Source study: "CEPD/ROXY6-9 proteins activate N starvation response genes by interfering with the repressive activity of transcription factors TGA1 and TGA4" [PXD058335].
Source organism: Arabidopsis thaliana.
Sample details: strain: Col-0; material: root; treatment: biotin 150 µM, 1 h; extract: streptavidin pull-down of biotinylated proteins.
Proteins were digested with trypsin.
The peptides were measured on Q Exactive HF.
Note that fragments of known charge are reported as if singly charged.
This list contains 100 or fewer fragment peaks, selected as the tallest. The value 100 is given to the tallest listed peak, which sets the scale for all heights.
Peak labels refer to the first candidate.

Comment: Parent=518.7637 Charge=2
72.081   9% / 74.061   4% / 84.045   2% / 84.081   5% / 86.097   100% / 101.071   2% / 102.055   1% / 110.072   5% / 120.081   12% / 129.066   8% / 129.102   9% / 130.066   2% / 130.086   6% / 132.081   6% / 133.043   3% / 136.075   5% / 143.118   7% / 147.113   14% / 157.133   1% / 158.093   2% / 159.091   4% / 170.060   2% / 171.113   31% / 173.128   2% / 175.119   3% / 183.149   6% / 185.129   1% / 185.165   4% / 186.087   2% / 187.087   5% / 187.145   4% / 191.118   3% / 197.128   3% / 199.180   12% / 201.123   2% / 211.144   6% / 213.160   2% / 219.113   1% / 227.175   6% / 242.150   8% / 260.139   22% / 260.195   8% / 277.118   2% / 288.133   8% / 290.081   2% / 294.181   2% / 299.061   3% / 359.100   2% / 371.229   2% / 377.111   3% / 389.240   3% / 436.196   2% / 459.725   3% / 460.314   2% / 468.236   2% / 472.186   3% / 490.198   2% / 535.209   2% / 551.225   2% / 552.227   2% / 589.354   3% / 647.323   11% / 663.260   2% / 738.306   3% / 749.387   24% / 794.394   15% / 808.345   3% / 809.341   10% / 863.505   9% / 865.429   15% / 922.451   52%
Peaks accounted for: {"74.06": "a1", "84.05": "imm. E-H2O", "84.08": "imm. K-NH3", "86.10": "imm. L/I", "102.06": "imm. E", "129.10": "y1-H2O", "130.09": "y1-NH3", "133.04": "imm. C(cam)", "147.11": "y1", "159.09": "imm. W", "260.14": "a2", "260.20": "y2", "288.13": "b2", "359.10": "internal C(+57.02)ES-H2O", "377.11": "internal C(+57.02)ES", "459.73": "y7-NH3++", "460.31": "y4", "468.24": "y7++", "490.20": "internal C(+57.02)ESI", "589.35": "y5", "749.39": "y6"}
Assignment: TWC(+57.02)ESILK 90%
Chemical formula: C46H73N11O14S; Monoisotopic mass: 1035.5059 Da; Precursor mass error: +6.7 ppm; Cleavages seen: 6 of 7; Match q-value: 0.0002